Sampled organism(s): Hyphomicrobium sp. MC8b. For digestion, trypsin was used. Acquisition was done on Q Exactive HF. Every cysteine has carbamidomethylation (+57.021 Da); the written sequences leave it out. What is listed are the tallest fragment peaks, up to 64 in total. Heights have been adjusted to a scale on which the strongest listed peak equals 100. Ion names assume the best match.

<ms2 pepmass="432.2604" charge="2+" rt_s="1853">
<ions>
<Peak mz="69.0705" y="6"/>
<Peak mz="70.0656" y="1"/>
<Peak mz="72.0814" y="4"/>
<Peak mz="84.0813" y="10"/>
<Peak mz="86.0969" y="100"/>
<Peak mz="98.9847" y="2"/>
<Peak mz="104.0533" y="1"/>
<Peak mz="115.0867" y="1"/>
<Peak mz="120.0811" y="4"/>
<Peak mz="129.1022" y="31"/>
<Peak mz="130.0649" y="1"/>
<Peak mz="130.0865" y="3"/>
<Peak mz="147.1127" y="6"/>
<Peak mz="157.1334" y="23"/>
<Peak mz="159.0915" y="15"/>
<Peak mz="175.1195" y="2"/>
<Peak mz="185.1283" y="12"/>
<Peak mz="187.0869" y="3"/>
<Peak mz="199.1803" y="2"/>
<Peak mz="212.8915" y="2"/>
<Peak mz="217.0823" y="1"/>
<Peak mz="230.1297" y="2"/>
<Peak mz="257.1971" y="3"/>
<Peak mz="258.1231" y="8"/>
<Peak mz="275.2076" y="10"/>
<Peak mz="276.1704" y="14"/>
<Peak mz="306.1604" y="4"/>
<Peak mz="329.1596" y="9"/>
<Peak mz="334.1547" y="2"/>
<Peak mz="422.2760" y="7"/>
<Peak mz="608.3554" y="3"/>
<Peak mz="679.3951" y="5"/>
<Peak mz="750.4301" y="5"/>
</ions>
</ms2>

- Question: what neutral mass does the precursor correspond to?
  Neutral mass: 862.506 Da; formula: (m/z − 1.00728) × 2.

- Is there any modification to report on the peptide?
  No, none to report.

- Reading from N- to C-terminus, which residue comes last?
  That is lysine (K).

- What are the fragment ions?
  147.11 is y1 +K; 275.21 is y2 +K; 422.28 is y3 +F; 608.36 is y4 +W; 679.40 is y5 +A; 750.43 is y6 +A; 185.13 is b2 +IA; 129.10 is y1-H2O; 130.09 is y1-NH3; 257.20 is y2-H2O; 157.13 is a2; 230.13 is internal-AW-CO; 258.12 is internal-AW; 276.17 is internal-FK; 306.16 is internal-WF-CO; 329.16 is internal-AAW; 334.15 is internal-WF; 84.08 is immonium K-NH3; 86.10 is immonium L/I; 120.08 is immonium F; 159.09 is immonium W

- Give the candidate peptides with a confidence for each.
  IAAWFKK
Reliability: 99%